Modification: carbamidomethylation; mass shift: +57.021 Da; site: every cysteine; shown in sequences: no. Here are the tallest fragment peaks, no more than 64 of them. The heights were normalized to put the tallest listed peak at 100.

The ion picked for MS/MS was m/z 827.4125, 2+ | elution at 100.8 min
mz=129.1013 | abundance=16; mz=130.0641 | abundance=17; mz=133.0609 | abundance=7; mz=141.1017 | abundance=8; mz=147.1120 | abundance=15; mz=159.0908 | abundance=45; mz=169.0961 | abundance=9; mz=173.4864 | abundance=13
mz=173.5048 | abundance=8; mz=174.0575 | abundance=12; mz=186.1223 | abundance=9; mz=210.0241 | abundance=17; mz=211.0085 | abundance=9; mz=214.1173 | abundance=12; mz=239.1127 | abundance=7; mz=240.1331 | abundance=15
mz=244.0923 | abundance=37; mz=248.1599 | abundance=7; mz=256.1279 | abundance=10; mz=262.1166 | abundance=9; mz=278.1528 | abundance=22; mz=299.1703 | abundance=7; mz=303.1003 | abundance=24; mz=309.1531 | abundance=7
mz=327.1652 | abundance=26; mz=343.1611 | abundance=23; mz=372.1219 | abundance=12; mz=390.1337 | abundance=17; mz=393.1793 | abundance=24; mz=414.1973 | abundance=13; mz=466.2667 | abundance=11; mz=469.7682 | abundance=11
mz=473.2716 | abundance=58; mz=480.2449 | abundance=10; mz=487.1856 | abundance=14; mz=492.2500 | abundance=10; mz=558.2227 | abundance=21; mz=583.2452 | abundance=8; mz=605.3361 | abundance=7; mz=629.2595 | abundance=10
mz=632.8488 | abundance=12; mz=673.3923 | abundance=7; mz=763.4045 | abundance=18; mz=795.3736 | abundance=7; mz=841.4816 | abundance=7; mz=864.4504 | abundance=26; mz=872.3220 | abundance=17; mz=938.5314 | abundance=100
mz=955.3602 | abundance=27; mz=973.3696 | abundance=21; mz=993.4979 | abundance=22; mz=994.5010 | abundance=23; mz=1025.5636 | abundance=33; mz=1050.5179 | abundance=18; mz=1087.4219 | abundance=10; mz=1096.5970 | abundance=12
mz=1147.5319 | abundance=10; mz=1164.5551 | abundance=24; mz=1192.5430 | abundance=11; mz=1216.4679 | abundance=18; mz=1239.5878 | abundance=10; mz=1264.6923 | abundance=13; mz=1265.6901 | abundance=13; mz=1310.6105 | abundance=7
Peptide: [Acetyl]-MESPAASPPASLPQTK 0.99
Mods: acetylation on the N-terminus | Elemental formula: C71H116N18O25S | Calculated monoisotopic mass: 1652.8080 Da | Explained intensity: 45% | Bond coverage: 12 of 15 | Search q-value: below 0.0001 | Taxon: Mus musculus | Residues whose order the peaks leave open: P9-A10, S11-L12, P13-Q14
Assignments: 129.1013 (y1-H2O) | 147.1120 (y1) | 174.0575 (b1) | 240.1331 (int. PAA) | 248.1599 (y2) | 256.1279 (int. SPA) | 303.1003 (b2) | 309.1531 (int. PQT-H2O) | 327.1652 (int. PQT) | 372.1219 (b3-H2O) | 390.1337 (b3) | 466.2667 (int. PPASL) | 469.7682 (y9++) | 473.2716 (y4) | 487.1856 (b4) | 558.2227 (b5) | 629.2595 (b6) | 632.8488 (y13++) | 673.3923 (y6) | 841.4816 (y8) | 938.5314 (y9) | 1025.5636 (y10) | 1096.5970 (y11) | 1264.6923 (y13) | 1265.6901 (y13 isotope)
Probably co-isolated: HTQESCETWGVNGETGTLVDMK [z=3] - 239.1127 (b2) | 278.1528 (y2) | 393.1793 (y3) | 492.2500 (y4) | 583.2452 (b5) | 605.3361 (y5) | 763.4045 (y7) | 864.4504 (y8) | 872.3220 (b7) | 973.3696 (b8) | 993.4979 (y9) | 1050.5179 (y10) | 1164.5551 (y11) | 1216.4679 (b10)

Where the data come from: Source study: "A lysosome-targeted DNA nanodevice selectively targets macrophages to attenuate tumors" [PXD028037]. The sample material stems from Mus musculus. Digest: trypsin. For these measurements the instrument was Orbitrap Fusion Lumos and fragmentation was done by HCD.